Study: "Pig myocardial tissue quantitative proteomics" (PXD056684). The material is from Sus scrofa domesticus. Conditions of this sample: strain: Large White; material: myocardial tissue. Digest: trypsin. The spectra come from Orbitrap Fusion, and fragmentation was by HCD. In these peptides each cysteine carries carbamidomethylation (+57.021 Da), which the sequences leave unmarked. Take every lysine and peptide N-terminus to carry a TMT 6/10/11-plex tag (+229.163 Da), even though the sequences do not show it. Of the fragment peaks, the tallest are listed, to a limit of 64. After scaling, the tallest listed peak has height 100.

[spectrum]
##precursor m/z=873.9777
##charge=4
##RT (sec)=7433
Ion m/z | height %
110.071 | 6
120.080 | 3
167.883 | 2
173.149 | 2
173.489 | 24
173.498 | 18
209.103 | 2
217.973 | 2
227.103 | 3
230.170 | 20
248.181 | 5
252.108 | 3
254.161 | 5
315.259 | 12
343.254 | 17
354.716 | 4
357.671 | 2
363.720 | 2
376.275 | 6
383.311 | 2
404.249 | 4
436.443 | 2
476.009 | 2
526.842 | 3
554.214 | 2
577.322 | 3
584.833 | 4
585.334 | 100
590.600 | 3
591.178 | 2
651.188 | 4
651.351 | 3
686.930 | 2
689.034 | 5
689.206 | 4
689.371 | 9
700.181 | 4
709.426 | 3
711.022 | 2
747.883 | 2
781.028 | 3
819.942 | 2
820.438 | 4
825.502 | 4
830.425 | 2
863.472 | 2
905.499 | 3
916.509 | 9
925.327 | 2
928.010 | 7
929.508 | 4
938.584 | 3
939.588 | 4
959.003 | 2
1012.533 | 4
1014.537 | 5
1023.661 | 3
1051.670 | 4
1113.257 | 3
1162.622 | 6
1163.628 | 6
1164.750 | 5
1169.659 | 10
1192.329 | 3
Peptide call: IPAQSVILLHACAHNPTGVDPRPEQWK (confidence 0.90)
Mods: only the fixed ones; Share of listed intensity explained: 58%; Bond coverage: 10 of 26; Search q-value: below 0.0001; Measured neutral mass: 3491.882 Da
Ions assigned: y_1 = 376.275 | y_5 = 916.509 | y_7 = 1169.659 | y_7 2+ = 585.334 | y_12 2+ = 819.942 | b_1 = 343.254 | b_6 = 825.502 | b_7 = 938.584 | b_8 = 1051.670 | b_9 = 1164.750 | b_11 2+ = 686.930 | b_15 2+ = 928.010 | b_20 2+ = 1162.622 | a_1 = 315.259 | HA internal = 209.103 | PE internal = 227.103 | HN internal = 252.108 | PR internal = 254.161 | imm H = 110.071 | tag ion = 230.170 | y_12 2+ M+1 = 820.438 | b_7 M+1 = 939.588